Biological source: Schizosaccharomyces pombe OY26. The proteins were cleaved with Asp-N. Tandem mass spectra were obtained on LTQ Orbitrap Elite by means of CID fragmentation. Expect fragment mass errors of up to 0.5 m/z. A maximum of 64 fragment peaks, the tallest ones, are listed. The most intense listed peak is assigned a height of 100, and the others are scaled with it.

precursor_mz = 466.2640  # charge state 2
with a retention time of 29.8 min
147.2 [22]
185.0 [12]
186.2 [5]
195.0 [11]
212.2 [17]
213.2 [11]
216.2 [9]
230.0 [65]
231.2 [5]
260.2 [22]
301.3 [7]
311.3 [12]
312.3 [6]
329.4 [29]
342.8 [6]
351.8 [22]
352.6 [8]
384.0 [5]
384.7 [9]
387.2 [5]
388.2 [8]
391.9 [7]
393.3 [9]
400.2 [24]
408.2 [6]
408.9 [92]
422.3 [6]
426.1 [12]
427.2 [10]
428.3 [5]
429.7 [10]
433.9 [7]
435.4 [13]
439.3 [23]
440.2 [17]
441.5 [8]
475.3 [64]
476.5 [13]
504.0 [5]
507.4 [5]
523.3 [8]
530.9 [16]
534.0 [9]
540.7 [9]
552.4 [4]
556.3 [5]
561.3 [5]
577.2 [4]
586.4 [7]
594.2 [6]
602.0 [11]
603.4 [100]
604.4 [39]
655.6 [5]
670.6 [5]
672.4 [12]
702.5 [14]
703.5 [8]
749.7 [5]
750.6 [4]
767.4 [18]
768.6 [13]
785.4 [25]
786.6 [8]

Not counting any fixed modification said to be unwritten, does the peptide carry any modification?
No modification to report.

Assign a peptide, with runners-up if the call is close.
DNVKSKIQ (99%)

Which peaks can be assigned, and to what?
147.2 is y1, 230.0 is b2, 260.2 is y2, 301.3 is a3, 351.8 is y6 2+, 388.2 is y3, 408.9 is y7 2+, 439.3 is b4-H2O, 475.3 is y4, 476.5 is y4 M+1, 586.4 is y5-NH3, 603.4 is y5, 604.4 is y5 M+1, 672.4 is b6, 702.5 is y6, 703.5 is y6 M+1, 767.4 is b7-H2O, 785.4 is b7

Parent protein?
Ubiquitin-ribosomal protein eL40A fusion protein (ubi1, P0CH06), residues 24 to 31 (shared; other genes: 3).

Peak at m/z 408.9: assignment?
At m/z 408.9 the ion is y7 2+, which denotes the last 7 residues (NVKSKIQ), charge 2+.

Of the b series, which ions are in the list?
b2, b6 and b7.

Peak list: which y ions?
y1, y2, y3, y4, y5, y6 and y7.